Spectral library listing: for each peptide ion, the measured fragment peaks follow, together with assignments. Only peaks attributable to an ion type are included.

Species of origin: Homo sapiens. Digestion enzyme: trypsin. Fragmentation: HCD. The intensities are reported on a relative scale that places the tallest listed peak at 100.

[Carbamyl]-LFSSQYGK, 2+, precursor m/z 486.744
120.081 100 imm F
129.103 100 a1
130.087 7 y1-NH3
136.076 19 imm Y
147.113 11 y1
157.098 46 b1
175.073 2 internal SS
186.124 3 y2-H2O
204.135 16 y2
303.131 6 internal SSQ
304.166 6 b2
367.198 27 y3
466.194 3 internal SSQY
478.234 8 b4
495.255 7 y4
582.291 17 y5
651.312 3 y6-H2O
669.322 72 y6
798.383 3 y7-H2O
816.392 43 y7
Certainty: very strong, 99%

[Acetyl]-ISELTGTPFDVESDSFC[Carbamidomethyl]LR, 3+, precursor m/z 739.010
102.055 9 imm E
120.081 71 imm F
128.107 33 a1
175.120 55 y1
215.140 35 a2
217.134 34 internal PF-CO
225.123 38 b2-H2O
243.134 15 b2
245.128 13 internal PF
271.175 8 y2-NH3
354.166 52 b3-H2O
360.156 100 internal PFD
372.176 40 b3
448.232 9 y3
485.261 14 b4
568.303 9 b5-H2O
586.311 8 b5
625.326 13 b6-H2O
682.336 75 y5
797.361 16 y6
884.388 75 y7
1013.425 56 y8
1112.489 12 y9
Certainty: very strong, 99%